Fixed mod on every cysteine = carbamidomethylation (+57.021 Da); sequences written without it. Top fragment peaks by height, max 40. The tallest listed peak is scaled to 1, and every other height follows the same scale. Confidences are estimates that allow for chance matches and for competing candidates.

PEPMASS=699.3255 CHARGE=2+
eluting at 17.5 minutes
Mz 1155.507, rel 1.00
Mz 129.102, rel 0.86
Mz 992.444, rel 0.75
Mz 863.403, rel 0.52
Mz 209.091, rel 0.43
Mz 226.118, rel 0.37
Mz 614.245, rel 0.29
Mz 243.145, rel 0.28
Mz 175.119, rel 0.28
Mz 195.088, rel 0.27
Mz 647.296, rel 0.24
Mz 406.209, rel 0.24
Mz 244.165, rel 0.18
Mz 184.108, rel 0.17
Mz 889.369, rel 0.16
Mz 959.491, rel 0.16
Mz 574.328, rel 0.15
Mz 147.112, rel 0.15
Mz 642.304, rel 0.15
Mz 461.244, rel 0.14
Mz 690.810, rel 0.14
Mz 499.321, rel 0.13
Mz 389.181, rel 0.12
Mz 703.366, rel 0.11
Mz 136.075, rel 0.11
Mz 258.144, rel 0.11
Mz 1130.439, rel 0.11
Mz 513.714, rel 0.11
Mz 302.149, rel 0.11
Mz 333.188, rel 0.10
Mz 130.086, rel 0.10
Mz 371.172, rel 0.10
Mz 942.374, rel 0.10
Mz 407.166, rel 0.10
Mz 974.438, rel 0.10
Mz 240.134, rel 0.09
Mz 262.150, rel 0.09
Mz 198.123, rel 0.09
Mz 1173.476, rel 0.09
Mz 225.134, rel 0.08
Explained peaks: {"imm(Y)": 136.075, "y1": 175.119, "b2-H2O": 225.134, "b2-NH3": 226.118, "b2": 243.145, "y2": 262.150, "y3": 333.188, "b3-NH3": 389.181, "b3": 406.209, "y4": 461.244, "y5": 574.328, "y10^2": 642.304, "prec-NH3^2": 690.810, "y6": 703.366, "y7": 863.403, "y8-H2O": 974.438, "y8": 992.444, "y9": 1155.507}
Candidates:
- NKYECEIQASR (confidence 99%)
PTMs: only the fixed ones | Calculated monoisotopic mass: 1396.6405 Da | Matched intensity: 53% | Taxon: Homo sapiens | Observed mass: 1396.636 Da | Stretches of unproven order: none

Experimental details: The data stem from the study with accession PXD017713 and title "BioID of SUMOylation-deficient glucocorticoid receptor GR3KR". This sample is of Homo sapiens origin. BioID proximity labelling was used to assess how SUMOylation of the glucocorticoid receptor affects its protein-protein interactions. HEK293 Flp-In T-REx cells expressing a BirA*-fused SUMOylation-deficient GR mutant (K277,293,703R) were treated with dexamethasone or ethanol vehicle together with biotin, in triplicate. Enzymatic digestion was performed using trypsin. The instrument was LTQ Orbitrap Elite, and the fragmentation method was HCD.